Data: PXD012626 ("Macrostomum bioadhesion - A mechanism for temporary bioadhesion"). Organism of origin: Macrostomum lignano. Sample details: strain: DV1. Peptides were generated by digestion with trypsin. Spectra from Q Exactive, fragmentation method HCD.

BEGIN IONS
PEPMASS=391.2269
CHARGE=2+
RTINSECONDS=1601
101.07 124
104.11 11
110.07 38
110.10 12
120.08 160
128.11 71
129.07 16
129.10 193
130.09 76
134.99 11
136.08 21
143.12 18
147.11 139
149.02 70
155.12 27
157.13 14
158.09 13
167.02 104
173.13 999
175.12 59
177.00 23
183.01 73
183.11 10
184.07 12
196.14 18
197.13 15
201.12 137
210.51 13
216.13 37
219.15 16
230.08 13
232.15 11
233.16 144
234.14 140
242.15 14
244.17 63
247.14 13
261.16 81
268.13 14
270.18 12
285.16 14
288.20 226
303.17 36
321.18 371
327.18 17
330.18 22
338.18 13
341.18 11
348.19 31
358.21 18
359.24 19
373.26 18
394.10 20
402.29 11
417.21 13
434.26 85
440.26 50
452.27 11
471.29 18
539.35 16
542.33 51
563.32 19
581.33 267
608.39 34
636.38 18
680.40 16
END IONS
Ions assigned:
imm F	120.08
y1-H2O	129.10
y1-NH3	130.09
y1	147.11
a2	173.13
b2-H2O	183.11
b2	201.12
y2-H2O	216.13
internal VF-CO	219.15
internal FI-CO	233.16
y2	234.14
internal VF	247.14
internal FI	261.16
y3-H2O	303.17
y3	321.18
b3-H2O	330.18
b3	348.19
y4	434.26
y5-H2O	563.32
y5	581.33
y6	680.40
Shortlist: {"TVFISSK": "99%"}
Precursor error: +1.4 ppm
Explained intensity: 67%
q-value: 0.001
Observed mass: 780.439 Da
Stretches of unproven order: none